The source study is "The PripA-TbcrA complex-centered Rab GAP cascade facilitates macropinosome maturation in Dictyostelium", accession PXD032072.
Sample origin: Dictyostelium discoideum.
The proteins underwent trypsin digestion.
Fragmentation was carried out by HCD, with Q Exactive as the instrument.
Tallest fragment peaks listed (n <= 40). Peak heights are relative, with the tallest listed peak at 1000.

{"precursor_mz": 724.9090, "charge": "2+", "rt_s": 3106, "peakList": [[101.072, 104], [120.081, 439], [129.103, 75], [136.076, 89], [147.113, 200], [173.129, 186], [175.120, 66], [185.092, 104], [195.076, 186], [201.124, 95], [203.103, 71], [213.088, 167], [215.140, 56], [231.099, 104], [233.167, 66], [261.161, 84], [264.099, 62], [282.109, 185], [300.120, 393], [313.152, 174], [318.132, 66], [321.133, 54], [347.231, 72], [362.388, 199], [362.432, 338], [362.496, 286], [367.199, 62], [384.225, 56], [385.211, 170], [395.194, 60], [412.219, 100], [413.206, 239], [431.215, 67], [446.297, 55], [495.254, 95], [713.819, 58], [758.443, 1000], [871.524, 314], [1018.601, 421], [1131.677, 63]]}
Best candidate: ETSIFLPSQVTVK
Match confidence: 0.99
Molecular formula: C66H109N15O21
Theoretical neutral mass: 1447.7922 Da
Cleavages seen: 8 of 12
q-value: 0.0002
Protein match: Eukaryotic translation initiation factor 3 subunit F (eif3f, Q54C49)
Species: Dictyostelium discoideum
Order not shown by the fragments: E1-T2, P7-Q9, T11-V12
Fragment matches:
147.11: y1
347.23: y3
446.30: y4
758.44: y7
871.52: y8
1018.60: y9
1131.68: y10
231.10: b2
318.13: b3
431.22: b4
129.10: y1-H2O
213.09: b2-H2O
300.12: b3-H2O
413.21: b4-H2O
203.10: a2
173.13: internal SI-CO
185.09: internal PS
201.12: internal SI
233.17: internal IF-CO
261.16: internal IF
313.15: internal PSQ
412.22: internal PSQV
101.07: imm. Q
120.08: imm. F